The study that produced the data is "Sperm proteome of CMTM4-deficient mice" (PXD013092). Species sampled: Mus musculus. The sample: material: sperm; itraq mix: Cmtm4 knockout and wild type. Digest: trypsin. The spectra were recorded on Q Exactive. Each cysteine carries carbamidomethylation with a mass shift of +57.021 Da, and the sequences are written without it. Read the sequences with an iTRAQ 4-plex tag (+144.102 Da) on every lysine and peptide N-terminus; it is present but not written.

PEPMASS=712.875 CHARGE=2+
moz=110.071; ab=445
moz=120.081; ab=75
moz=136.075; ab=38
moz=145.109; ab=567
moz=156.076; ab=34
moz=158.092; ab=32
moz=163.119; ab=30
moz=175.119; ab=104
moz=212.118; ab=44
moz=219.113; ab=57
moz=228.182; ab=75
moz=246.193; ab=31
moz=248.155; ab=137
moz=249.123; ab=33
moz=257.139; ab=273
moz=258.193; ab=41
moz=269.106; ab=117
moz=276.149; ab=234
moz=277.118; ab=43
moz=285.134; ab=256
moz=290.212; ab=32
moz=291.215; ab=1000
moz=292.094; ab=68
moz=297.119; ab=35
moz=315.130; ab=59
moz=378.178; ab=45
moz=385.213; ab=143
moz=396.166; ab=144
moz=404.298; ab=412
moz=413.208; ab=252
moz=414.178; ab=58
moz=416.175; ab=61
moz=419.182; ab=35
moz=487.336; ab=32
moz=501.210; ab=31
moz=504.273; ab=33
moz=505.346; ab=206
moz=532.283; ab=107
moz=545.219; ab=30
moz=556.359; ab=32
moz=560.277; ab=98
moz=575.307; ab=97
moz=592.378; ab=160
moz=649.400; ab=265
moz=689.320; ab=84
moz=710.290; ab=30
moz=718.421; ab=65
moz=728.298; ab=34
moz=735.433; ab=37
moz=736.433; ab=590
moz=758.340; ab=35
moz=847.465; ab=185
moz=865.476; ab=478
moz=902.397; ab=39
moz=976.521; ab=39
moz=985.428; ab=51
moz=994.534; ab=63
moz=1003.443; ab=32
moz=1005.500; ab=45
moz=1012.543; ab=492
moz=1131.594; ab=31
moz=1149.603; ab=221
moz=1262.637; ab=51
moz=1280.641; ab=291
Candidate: MHFESGSTLK
P(correct): 99%
Close rivals: -
Molecular formula: C57[13C]6H101N15[15N]2O18S
Protein: Ubiquitin carboxyl-terminal hydrolase isozyme L3 (Uchl3, Q9JKB1)
Position in protein: 111-120
Precursor neutral mass: 1423.735 Da
Order taken from the database: none
Peak identities: 291.215 [y1+], 736.433 [y6+], 145.109 [tag ion], 1012.543 [y8+], 865.476 [y7+], 110.071 [imm(H)], 404.298 [y2+], 257.139 [internal-HF-CO], 649.400 [y5+], 285.134 [internal-HF], 413.208 [b2+], 276.149 [b1+], 1149.603 [y9+], 505.346 [y3+], 847.465 [y7-H2O+], 592.378 [y4+], 396.166 [internal-HFE-H2O], 385.213 [a2+], 248.155 [a1+], 532.283 [a3+], 560.277 [b3+], 575.307 [y9++], 689.320 [b4+], 120.081 [imm(F)], 718.421 [y6-H2O+], 994.534 [y8-H2O+], 414.178 [internal-HFE], 277.118 [internal-FE], 902.397 [b7-H2O+], 758.340 [b5-H2O+], 249.123 [internal-FE-CO], 487.336 [y3-H2O+], 1003.443 [b8-H2O+], 1131.594 [y9-H2O+], 501.210 [internal-HFES]